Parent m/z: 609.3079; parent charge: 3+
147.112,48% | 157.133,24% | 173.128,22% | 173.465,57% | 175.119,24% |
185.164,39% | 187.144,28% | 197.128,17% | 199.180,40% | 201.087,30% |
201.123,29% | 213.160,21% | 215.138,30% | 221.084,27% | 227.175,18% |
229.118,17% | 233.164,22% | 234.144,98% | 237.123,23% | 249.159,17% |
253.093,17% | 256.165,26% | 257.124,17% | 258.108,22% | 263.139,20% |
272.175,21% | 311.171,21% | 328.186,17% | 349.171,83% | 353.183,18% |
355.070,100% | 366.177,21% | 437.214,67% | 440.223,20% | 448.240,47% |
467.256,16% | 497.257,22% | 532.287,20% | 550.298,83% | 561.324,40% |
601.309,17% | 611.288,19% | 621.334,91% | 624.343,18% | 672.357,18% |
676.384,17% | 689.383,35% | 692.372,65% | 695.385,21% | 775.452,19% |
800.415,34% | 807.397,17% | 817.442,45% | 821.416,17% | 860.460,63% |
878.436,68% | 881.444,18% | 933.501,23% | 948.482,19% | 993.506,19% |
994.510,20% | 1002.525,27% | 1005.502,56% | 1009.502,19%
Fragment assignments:
  147.11 y1
  234.14 y2
  349.17 y3
  448.24 y4
  561.32 y5
  689.38 y6
  817.44 y7
  948.48 y8
  1005.50 y9
  253.09 b2
  366.18 b3
  437.21 b4
  550.30 b5
  621.33 b6
  311.17 b6²⁺
  692.37 b7
  821.42 b8
  878.44 b9
  672.36 y6-NH3
  800.42 y7-NH3
  532.29 b5-H2O
  185.16 int LV-CO
  201.09 int AE
  201.12 int DL-CO
  213.16 int LV
  229.12 int DL
  256.17 int AIA
  257.12 int QQ
  258.11 int AEG
  328.19 int LVD
Candidates, best first:
1. HDLAIAAEGMQQLVDSK	50%
2. HDLALAAEGMQQLVDSK	50%
These differ only by I and L, which have the same mass.
Precursor neutral mass: 1824.902 Da

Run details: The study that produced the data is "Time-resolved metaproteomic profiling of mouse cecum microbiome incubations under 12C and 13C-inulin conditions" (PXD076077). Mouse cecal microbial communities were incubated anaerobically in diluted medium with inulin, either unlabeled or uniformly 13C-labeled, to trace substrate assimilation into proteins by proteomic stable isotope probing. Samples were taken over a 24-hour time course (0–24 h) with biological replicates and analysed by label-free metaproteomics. Protease used: trypsin. Spectra from Orbitrap Fusion, fragmentation method HCD.